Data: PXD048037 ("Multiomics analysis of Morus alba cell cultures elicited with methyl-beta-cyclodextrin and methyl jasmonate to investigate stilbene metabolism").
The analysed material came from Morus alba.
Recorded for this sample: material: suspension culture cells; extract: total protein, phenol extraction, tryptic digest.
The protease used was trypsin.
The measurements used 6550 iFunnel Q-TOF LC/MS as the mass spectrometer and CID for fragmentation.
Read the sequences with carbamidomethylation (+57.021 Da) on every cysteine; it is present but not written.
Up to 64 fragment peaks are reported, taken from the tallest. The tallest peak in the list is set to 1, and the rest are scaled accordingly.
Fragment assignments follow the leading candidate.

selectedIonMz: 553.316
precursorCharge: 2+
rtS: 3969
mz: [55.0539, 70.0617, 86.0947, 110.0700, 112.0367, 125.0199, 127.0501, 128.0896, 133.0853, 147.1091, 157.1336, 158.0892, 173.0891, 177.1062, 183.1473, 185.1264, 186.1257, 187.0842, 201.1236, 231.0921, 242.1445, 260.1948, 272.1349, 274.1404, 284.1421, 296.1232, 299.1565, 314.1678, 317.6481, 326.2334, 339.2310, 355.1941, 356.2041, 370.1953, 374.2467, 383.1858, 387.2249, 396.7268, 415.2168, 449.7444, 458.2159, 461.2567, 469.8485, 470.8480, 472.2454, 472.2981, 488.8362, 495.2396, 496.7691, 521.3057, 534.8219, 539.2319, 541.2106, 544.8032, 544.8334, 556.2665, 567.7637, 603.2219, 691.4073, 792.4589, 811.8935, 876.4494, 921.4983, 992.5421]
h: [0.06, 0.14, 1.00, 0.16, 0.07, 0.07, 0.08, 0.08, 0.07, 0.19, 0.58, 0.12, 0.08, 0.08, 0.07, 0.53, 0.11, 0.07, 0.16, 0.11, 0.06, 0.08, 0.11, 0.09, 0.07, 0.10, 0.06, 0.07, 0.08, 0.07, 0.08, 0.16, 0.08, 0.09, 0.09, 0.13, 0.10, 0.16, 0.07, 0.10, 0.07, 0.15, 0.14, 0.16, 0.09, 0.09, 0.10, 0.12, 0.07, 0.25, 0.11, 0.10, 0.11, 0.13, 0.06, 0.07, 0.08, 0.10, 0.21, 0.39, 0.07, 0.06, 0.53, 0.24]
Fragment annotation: [(86.0947, "imm L/I"), (147.1091, "y1"), (157.1336, "a2"), (185.1264, "b2"), (260.1948, "y2"), (314.1678, "b3"), (374.2467, "y3"), (387.2249, "a4"), (396.7268, "y7^2"), (415.2168, "b4"), (461.2567, "y8^2"), (472.2454, "b5"), (496.7691, "y9^2"), (521.3057, "y4"), (544.8032, "precursor-17^2"), (691.4073, "y6"), (792.4589, "y7"), (921.4983, "y8"), (992.5421, "y9")]
Likeliest peptide: LAETGIFNLK (0.99)
Mods: none
Monoisotopic mass: 1104.6179 Da
Intensity explained: 54%
Bonds covered: 9 of 9
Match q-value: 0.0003
Protein: Succinate-semialdehyde dehydrogenase (Acetylating) (L484_013106, W9RCD5)